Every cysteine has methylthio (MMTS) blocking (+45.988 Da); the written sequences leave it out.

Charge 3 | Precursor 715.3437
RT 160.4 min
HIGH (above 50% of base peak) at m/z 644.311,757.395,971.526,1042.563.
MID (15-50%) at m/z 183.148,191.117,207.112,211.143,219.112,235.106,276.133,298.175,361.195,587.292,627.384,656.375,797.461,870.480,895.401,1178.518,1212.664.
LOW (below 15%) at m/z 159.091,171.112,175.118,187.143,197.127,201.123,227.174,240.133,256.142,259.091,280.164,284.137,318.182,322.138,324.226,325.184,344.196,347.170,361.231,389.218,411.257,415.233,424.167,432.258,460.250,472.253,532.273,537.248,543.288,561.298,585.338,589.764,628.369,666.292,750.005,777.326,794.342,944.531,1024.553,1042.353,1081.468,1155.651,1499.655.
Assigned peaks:
y3+: 424.17
y4+: 537.25
y5+: 666.29
y6+: 794.34
y7+: 895.40
y8+: 1081.47
y9+: 1178.52
y9++: 589.76
y12+: 1499.66
b2+: 235.11
b3+: 322.14
b5+: 532.27
y6-NH3+: 777.33
a2+: 207.11
imm(W): 159.09
Top hit: SFSPIIYGTPWTQELCQK (99%)
Formula: C98H146N22O28S2 | Monoisotopic mass: 2143.0118 Da | Share of listed intensity explained: 20% | Cleavages seen: 11 of 17 | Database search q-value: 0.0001 | Source protein: Dolichyl-phosphate-mannose--protein mannosyltransferase 1 (PMT1, P33775) | Residues whose order the peaks leave open: S1-F2, P4-I5, Y7-T9, C16-K18

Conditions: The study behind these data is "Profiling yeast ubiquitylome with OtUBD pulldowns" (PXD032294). The sample was taken from Saccharomyces cerevisiae. Sample details: material: whole cell lysate, affinity pulldown eluate; medium: YPD; time: mid-exponential phase. The enzyme used for digestion was trypsin. Acquisition was done on Q Exactive.